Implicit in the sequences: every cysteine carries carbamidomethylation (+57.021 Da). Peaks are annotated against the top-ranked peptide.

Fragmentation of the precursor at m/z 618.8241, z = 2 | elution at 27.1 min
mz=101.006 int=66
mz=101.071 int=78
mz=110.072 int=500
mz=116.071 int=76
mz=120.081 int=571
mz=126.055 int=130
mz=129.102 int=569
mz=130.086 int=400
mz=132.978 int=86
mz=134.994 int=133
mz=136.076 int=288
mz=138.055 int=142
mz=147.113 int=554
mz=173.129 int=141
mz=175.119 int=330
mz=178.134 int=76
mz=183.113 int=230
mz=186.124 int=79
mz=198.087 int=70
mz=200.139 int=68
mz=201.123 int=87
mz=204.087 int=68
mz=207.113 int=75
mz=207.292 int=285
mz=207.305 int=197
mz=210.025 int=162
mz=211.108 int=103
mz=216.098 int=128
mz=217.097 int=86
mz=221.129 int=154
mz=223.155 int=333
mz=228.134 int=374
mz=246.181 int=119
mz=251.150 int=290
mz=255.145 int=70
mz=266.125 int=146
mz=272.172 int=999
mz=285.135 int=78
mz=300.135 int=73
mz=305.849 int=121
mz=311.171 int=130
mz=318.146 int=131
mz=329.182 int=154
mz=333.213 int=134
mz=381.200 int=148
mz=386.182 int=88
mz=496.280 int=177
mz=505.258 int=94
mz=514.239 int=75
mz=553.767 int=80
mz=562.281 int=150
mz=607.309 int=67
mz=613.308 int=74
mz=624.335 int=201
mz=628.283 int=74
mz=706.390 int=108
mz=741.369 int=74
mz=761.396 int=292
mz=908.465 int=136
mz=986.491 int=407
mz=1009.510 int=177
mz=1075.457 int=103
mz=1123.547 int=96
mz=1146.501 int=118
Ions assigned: y1 +K (147.113); y2 +V (246.181); y3 +S (333.213); y4 +Y (496.280); y5 +Q (624.335); y6 +H (761.396); y6^2+ (381.200); y7 +F (908.465); y8 +T (1009.510); y8^2+ (505.258); y9 +N (1123.547); y9^2+ (562.281); b2 +IN (228.134); b3 +T (329.182); b5 +FH (613.308); b6 +Q (741.369); y1-18 (129.102); y1-17 (130.086); y5-17 (607.309); y9-17^2+ (553.767); b2-17 (211.108); b3-18 (311.171); a2 (200.139); int. NT-18 (198.087); int. NT (216.098); int. HQ (266.125); int. FH (285.135); int. TFH (386.182); int. TFHQ (514.239); imm(Q) (101.071); imm(H) (110.072); imm(F) (120.081); imm(Y) (136.076)
Top candidate: INTFHQYSVK (confident)
PTMs: none | Monoisotopic mass: 1235.6299 Da | Source protein: Protein S100-A9 (S100A9, P06702) | Specificity: one end was not made by the enzyme | Residues whose order the peaks leave open: none

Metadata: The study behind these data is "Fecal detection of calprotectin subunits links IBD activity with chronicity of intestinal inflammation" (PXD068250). Organism of origin: Homo sapiens. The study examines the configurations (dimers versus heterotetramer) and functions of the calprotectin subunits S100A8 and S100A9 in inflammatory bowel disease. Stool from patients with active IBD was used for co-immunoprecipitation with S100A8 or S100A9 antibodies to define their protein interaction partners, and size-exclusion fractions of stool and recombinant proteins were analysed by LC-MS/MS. The proteins were cleaved with trypsin. Mass spectrometer Orbitrap Eclipse, fragmentation HCD.